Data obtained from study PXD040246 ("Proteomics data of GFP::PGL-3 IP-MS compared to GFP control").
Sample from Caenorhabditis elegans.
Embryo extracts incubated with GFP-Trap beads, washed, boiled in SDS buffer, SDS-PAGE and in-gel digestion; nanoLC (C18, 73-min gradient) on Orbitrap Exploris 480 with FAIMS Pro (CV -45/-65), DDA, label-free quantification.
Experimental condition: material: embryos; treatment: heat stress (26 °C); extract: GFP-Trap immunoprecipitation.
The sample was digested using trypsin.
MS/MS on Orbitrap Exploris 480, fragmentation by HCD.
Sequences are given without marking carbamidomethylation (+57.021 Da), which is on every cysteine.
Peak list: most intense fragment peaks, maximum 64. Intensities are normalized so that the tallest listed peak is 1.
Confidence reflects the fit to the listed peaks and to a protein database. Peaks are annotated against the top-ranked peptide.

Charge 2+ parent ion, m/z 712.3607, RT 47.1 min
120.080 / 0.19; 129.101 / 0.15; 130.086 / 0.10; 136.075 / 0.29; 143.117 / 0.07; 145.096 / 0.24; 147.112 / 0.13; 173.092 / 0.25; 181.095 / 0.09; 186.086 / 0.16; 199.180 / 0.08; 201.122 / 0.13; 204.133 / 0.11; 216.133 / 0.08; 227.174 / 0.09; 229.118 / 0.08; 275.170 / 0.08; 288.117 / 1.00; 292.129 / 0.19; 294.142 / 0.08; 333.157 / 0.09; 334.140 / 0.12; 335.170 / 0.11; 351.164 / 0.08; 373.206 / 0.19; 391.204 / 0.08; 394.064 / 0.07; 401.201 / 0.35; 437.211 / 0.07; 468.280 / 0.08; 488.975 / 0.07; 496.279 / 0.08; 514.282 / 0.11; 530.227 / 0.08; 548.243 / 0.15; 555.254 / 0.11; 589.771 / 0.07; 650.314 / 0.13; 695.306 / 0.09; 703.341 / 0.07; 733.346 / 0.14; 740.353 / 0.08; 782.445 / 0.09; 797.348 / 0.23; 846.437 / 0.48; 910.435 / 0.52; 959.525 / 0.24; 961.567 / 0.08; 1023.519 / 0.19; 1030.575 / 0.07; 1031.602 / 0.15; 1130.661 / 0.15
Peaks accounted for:
- 147.11: y1
- 204.13: y2
- 275.17: y3
- 650.31: y6
- 797.35: y7
- 910.44: y8
- 1023.52: y9
- 173.09: b2
- 288.12: b3
- 401.20: b4
- 514.28: b5
- 129.10: y1-H2O
- 130.09: y1-NH3
- 733.35: y7-CH4SO
- 846.44: y8-CH4SO
- 145.10: a2
- 373.21: a4
- 199.18: LI-CO internal
- 201.12: DL-CO internal
- 227.17: LI internal
- 229.12: DL internal
Best hit: TADLILM(ox)M(ox)LDAGK
Posterior probability: 99%
Mods: oxidation on M7 and oxidation on M8
Elemental formula: C60H106N14O21S2
Calculated monoisotopic mass: 1422.7098 Da
Mass error: -2.1 ppm
Intensity explained: 58%
Bond coverage: 9 of 12
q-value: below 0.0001
Taxon: Caenorhabditis elegans
Precursor neutral mass: 1422.707 Da
Residues whose order the peaks leave open: T1-A2, M8-D10